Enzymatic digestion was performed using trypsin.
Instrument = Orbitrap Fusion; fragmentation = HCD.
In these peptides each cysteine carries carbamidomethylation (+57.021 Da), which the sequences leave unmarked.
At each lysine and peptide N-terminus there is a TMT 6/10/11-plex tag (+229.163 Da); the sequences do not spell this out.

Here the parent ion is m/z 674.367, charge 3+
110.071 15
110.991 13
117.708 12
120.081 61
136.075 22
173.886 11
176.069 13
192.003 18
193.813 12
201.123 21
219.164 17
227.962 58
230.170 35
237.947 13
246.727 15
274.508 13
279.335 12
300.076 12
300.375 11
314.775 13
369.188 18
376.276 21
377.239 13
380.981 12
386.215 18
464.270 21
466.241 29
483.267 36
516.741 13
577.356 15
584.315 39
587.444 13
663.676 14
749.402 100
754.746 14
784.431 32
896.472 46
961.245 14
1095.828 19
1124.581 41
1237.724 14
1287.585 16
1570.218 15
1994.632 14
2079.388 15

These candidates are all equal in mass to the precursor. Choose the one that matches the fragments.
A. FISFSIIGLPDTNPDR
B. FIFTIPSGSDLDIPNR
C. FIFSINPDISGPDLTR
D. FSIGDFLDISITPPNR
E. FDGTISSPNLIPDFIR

D - FSIGDFLDISITPPNR. Matched b and y ions by option: 2 for A, 2 for B, 1 for C, 10 for D and 1 for E.

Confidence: near certain
Labelled peaks: 120.081 immonium F, 201.123 SI internal, 230.170 whole tag, 369.188 y3-NH3, 377.239 b1, 386.215 y3, 464.270 b2, 466.241 y4-NH3, 483.267 y4, 577.356 b3, 584.315 y5, 749.402 b5, 784.431 y7, 896.472 b6, 1124.581 b8